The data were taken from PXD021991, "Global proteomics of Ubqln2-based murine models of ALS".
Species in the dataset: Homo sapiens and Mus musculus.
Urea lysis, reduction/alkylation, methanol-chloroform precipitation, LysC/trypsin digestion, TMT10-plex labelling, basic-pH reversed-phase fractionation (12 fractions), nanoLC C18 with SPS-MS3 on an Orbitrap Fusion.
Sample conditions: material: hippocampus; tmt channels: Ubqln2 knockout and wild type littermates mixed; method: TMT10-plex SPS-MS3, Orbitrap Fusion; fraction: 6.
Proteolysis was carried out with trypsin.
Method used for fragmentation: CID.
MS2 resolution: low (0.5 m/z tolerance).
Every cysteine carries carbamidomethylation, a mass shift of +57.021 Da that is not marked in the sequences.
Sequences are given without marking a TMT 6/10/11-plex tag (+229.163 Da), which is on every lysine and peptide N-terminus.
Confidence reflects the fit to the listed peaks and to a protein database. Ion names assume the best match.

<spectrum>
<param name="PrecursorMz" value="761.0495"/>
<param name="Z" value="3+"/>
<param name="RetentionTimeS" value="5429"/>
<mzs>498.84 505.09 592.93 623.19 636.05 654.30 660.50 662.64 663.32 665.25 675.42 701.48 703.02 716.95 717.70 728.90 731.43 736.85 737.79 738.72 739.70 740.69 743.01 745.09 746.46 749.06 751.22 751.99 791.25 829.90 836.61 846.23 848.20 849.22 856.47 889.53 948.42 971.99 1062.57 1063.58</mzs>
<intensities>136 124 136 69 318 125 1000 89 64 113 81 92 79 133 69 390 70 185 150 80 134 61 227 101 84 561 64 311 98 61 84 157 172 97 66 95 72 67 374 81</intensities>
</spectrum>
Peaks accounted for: 592.93 b(12)-H2O^2+ | 623.19 y(5) | 717.70 b(15)^2+ | 736.85 b(16)-H2O^2+ | 749.06 y(16)^2+ | 791.25 y(7) | 829.90 b(18)^2+ | 848.20 y(8) | 849.22 y(8) 13C | 856.47 b(8)
Best candidate: SGLGLGAASASTSGSGPADSVM(ox)R 60%
Precursor neutral mass: 2280.127 Da